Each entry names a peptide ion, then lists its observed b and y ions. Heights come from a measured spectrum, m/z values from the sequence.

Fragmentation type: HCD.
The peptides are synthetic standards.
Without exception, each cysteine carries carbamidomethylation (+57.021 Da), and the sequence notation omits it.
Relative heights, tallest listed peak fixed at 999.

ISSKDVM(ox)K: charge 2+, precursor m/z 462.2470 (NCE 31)
147.113/601 "y1"
201.123/350 "b2"
294.148/195 "y2"
318.673/53 "y5^2+"
362.189/323 "y6^2+"
389.194/29 "b7^2+"
393.217/224 "y3"
405.705/999 "y7^2+"
508.244/260 "y4"
531.277/113 "b5"
630.346/90 "b6"
636.339/212 "y5"
723.371/513 "y6"
777.381/120 "b7"
810.403/899 "y7"

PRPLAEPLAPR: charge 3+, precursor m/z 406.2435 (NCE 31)
136.589/3 "y2^2+"
172.108/5 "y3^2+"
175.119/119 "y1"
232.653/84 "b4^2+"
254.161/217 "b2"
268.171/155 "b5^2+"
272.172/220 "y2"
277.176/680 "y5^2+"
332.692/178 "b6^2+"
343.209/583 "y3"
351.214/16 "b3"
381.219/95 "b7^2+"
456.293/543 "y4"
464.298/278 "b4"
535.335/624 "b5"
553.346/999 "y5"
560.335/6 "y10^2+"
664.378/619 "b6"
682.388/26 "y6"
753.425/4 "y7"
761.430/7 "b7"
874.515/7 "b8"

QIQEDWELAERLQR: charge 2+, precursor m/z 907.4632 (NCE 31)
175.119/392 "y1"
242.150/86 "b2"
303.178/25 "y2"
370.208/58 "b3"
416.262/92 "y3"
443.267/64 "y7^2+"
572.363/95 "y4"
600.828/999 "y9^2+"
614.278/61 "b5"
658.341/149 "y10^2+"
786.892/76 "y12^2+"
820.407/29 "b13^2+"
843.434/25 "y13^2+"
885.526/74 "y7"
1200.648/90 "y9"
1639.807/48 "b13"

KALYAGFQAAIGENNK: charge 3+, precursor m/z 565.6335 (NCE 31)
131.081/19 "y2^2+"
147.113/117 "y1"
200.139/22 "b2"
261.156/80 "y2"
313.223/61 "b3"
337.677/115 "y6^2+"
375.199/141 "y3"
376.211/79 "b7^2+"
408.714/23 "y8^2+"
440.240/189 "b8^2+"
472.743/51 "y9^2+"
475.758/201 "b9^2+"
504.241/96 "y4"
511.277/41 "b10^2+"
547.324/83 "b5"
561.263/999 "y5"
604.345/378 "b6"
674.347/542 "y6"
745.384/326 "y7"
751.414/266 "b7"
816.421/284 "y8"
879.472/185 "b8"
944.480/38 "y9"
950.509/144 "b9"
1021.547/179 "b10"